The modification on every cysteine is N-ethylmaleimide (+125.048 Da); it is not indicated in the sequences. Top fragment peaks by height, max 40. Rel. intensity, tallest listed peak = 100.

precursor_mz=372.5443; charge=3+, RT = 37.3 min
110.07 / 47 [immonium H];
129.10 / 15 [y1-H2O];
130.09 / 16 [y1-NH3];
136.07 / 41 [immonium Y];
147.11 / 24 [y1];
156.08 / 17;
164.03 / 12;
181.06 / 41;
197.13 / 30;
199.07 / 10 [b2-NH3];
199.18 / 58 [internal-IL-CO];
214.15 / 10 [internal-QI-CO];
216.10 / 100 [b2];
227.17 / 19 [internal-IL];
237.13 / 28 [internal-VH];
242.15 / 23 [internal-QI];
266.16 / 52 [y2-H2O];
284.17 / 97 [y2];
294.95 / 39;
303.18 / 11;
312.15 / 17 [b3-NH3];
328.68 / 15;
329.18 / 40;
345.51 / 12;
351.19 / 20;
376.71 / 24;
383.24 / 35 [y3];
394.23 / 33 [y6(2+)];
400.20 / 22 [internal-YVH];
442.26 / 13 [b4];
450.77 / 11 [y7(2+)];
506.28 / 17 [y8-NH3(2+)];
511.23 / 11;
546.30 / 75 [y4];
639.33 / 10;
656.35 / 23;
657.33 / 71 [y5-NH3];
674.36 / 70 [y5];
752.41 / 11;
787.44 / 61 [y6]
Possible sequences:
  SQILQYVHK [probable, 85%]
  SQLLQYVHK [outside chance, 10%]
PTMs: none | Calculated monoisotopic mass: 1114.6135 Da | Precursor mass error: -2.2 ppm | Matched intensity: 75% | Bonds covered: 7 of 8 | Neutral mass: 1114.611 Da | Order not shown by the fragments: S1-Q2

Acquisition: Organisms in this study: Yarrowia lipolytica and Rhodotorula toruloides. Peptides were generated by digestion with trypsin. MS/MS fragmentation: HCD.